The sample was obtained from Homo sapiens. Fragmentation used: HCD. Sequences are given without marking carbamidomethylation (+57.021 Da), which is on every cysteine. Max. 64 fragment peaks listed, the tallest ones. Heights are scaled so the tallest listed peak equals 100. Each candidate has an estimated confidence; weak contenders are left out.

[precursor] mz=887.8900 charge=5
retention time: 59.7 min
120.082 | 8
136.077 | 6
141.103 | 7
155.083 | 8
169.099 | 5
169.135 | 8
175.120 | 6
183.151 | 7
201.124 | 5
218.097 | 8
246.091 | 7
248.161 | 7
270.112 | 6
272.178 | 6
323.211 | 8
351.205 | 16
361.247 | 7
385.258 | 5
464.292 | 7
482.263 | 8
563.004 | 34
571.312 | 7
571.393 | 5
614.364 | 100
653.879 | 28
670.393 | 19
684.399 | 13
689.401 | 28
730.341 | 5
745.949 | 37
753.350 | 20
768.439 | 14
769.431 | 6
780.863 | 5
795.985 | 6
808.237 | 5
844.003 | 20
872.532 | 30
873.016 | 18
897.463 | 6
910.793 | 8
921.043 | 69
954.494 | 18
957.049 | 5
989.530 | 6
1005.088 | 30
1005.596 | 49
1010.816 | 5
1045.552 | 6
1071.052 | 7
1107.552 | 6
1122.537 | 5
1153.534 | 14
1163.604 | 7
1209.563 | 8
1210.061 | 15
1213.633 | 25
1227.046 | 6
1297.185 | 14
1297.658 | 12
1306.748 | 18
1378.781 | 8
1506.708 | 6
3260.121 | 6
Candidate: KKGLSCRLWDSDILCLPGDIVPAPGPVLAPTHLQTELVLR, possible, 60%
Assignments: 141.103 is int(PA-CO), 155.083 is int(PG), 169.099 is int(PA), 175.120 is y1, 201.124 is int(LS), 270.112 is int(PGD), 351.205 is int(PGPV), 464.292 is int(PGPVL), 482.263 is int(PGDIV), 563.004 is y15(3+), 614.364 is y17(3+), 653.879 is y11(2+), 670.393 is y19(3+), 689.401 is y12(2+), 745.949 is y13(2+), 844.003 is y15(2+), 921.043 is y17(2+), 1005.088 is y19(2+), 1005.596 is y19(2+) isotope, 1306.748 is y11